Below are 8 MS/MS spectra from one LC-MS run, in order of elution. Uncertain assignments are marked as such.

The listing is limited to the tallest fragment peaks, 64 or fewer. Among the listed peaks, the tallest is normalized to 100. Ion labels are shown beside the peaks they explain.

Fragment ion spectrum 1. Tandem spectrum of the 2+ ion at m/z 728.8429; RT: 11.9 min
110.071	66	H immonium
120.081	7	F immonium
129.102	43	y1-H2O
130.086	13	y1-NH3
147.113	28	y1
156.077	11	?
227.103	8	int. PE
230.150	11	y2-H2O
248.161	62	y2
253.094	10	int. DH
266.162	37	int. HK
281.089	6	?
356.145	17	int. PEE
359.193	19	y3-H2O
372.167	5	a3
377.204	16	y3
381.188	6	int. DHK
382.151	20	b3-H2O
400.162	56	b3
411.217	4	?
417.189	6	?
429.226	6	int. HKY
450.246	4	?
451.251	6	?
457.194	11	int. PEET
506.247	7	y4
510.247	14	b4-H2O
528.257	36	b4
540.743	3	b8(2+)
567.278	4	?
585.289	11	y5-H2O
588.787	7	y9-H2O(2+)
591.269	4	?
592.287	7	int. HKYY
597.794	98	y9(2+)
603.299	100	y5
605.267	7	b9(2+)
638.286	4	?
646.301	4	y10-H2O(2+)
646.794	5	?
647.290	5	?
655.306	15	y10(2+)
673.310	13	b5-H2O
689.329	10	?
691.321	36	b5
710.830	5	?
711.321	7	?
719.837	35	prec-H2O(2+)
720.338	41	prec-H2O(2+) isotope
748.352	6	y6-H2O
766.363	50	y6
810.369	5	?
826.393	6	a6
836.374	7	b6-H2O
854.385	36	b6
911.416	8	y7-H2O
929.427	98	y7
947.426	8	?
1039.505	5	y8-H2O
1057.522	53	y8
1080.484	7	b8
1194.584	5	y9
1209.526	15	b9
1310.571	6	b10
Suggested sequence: FDHKYYPEETK
Posterior probability: 0.99
Precursor mass error: +2.9 ppm

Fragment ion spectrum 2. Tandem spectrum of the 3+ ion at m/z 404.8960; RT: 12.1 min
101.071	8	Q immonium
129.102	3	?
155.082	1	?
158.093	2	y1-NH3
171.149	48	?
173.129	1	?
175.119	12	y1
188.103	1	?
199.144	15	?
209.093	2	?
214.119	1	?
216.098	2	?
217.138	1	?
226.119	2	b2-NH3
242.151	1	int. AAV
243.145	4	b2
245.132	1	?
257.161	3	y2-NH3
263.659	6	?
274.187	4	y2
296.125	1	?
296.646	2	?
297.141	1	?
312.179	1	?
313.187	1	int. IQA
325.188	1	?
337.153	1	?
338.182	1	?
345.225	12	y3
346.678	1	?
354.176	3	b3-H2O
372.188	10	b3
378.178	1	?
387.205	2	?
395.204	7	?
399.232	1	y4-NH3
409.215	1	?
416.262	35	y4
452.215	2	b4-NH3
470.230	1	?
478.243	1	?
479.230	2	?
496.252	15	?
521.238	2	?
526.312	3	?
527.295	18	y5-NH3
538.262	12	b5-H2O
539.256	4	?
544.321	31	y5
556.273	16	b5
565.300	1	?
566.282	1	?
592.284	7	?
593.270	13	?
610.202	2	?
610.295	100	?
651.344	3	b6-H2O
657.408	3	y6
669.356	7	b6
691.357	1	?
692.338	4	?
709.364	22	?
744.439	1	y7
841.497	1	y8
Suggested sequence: NKEPSIQAAVR
Posterior probability: 0.99
Precursor mass error: +3.2 ppm

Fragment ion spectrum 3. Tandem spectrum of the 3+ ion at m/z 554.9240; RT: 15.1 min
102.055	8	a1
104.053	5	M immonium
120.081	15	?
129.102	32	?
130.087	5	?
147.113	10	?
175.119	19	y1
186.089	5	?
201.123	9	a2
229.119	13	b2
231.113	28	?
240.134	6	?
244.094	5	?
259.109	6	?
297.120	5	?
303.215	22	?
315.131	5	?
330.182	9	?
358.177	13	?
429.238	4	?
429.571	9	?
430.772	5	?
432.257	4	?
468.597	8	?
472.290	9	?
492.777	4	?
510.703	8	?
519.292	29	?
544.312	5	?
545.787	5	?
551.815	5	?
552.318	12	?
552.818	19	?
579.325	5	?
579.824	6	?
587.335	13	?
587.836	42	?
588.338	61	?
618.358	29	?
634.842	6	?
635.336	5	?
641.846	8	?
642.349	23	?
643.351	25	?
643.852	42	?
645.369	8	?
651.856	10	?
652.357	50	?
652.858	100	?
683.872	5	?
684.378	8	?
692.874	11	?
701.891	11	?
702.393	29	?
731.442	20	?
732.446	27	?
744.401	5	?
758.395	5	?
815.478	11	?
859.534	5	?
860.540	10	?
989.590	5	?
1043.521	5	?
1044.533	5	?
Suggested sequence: EVKMHDLEDNGYGR
Posterior probability: 0.60
Other possibilities: something unlisted, probability 0.40

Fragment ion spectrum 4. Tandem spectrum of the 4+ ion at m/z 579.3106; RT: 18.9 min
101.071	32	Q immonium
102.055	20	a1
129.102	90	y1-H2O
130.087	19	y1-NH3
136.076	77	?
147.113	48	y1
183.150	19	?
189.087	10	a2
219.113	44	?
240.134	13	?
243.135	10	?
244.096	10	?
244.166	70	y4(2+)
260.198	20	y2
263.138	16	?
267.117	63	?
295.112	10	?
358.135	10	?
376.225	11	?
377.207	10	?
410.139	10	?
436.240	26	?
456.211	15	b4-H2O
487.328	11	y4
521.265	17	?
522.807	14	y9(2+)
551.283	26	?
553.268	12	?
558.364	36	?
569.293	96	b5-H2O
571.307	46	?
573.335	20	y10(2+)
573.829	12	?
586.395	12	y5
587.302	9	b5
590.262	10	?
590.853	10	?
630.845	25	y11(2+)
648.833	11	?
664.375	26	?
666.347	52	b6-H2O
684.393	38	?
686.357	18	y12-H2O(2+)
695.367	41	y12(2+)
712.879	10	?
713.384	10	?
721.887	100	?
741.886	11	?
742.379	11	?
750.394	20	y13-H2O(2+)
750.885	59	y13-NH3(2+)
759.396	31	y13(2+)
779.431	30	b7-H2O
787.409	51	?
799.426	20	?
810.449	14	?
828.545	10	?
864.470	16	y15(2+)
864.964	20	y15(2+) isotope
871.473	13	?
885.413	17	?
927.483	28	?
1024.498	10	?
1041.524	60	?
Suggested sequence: ESEKIPIQEDTSENKVQVIK
Posterior probability: 0.99
Precursor mass error: +3.0 ppm

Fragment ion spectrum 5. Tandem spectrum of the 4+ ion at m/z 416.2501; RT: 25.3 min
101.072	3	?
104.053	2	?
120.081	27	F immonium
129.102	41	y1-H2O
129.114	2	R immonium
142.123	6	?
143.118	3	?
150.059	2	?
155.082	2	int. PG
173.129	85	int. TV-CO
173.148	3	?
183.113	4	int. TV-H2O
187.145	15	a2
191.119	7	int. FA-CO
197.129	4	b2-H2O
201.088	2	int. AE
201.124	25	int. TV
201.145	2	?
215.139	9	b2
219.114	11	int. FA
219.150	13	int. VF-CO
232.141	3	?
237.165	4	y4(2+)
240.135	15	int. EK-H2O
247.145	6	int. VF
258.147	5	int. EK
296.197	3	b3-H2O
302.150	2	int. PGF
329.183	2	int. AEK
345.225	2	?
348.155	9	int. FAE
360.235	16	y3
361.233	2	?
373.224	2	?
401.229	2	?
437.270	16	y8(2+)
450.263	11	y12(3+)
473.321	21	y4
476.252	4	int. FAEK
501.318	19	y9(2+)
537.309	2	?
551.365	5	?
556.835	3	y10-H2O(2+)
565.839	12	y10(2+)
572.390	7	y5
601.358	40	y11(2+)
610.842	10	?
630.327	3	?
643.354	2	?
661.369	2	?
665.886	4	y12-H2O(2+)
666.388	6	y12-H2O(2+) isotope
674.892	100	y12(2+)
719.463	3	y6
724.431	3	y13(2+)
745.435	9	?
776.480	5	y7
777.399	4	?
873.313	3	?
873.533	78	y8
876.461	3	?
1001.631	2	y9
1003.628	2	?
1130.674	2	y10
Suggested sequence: ITVFAEKPGFVIGRK
Posterior probability: 0.99
Precursor mass error: +2.9 ppm

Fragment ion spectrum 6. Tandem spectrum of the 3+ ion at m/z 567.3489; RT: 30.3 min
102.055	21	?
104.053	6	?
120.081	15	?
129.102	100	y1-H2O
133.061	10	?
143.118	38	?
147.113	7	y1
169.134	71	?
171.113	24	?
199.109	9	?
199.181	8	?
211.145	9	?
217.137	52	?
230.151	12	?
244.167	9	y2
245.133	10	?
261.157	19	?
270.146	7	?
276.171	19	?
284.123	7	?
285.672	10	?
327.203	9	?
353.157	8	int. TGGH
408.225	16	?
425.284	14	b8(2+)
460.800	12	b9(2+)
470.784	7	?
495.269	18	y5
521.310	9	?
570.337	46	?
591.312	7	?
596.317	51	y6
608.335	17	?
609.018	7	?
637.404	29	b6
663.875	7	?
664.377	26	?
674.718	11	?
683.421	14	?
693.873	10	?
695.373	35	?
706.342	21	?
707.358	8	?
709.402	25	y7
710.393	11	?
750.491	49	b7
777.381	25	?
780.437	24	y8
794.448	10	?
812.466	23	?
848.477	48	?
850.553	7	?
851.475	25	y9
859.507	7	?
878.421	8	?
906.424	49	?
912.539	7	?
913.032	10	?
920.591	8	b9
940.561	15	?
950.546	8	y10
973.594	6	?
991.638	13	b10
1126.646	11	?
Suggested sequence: KLNAPLIVAAITGGHPK
Posterior probability: 0.99
Precursor mass error: +6.1 ppm
Looks chimeric with: KIFSDDAEVSSLFKN (3+), giving y1 133.061, y2 261.157, y3 408.225, y4 521.310, b5 591.312, y6 695.373, b6 706.342, b7 777.381, y7 794.448, b8 906.424

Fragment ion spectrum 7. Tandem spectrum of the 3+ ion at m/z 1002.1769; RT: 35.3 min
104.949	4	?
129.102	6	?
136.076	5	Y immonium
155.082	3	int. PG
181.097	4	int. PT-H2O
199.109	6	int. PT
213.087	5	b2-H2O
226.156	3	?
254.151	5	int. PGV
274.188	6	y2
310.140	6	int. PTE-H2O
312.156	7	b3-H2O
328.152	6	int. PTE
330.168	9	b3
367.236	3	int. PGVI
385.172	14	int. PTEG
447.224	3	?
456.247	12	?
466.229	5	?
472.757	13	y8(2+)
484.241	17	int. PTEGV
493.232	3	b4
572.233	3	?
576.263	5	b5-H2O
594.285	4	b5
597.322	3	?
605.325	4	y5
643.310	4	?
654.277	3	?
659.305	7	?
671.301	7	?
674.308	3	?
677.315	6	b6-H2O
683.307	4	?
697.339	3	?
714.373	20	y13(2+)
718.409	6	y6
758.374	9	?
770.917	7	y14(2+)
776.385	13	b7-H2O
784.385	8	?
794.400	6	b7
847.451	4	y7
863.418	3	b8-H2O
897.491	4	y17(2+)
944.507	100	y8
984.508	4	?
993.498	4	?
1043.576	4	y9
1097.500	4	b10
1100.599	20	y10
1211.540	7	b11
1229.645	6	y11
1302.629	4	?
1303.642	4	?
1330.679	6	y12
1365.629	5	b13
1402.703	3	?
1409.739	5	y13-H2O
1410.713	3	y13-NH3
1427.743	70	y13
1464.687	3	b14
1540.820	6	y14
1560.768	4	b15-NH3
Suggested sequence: ETVYTTVSTDNPGVIPTEGVPELTTEVR
Posterior probability: 0.99
Precursor mass error: +5.5 ppm

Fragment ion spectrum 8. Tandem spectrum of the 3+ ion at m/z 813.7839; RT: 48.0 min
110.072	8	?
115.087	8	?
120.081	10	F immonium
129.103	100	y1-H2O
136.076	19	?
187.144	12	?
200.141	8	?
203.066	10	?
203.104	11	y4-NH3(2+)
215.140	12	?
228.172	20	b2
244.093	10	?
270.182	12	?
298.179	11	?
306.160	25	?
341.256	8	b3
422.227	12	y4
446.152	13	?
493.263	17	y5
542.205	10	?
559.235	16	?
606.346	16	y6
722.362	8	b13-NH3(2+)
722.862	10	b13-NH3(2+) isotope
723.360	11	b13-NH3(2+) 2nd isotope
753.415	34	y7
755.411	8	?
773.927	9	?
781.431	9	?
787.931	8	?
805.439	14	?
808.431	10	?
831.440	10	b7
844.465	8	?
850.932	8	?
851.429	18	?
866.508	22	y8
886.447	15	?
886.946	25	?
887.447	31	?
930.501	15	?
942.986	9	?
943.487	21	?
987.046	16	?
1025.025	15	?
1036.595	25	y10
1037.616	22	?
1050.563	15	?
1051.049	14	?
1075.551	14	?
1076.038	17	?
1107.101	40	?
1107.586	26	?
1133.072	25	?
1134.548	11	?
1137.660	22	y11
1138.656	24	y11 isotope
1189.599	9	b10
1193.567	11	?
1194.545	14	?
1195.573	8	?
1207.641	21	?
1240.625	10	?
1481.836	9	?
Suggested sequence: VKLTEEMKTEITGLLFLATSSK
Posterior probability: 0.90
Precursor mass error: -1.8 ppm

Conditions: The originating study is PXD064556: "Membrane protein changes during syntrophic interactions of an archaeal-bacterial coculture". Organisms in this study: Nitratidesulfovibrio vulgaris str. Hildenborough and Methanococcus maripaludis S2. Protein digestion was performed with trypsin. The fragmentation method was HCD, and the measurements were made on Orbitrap Exploris 480.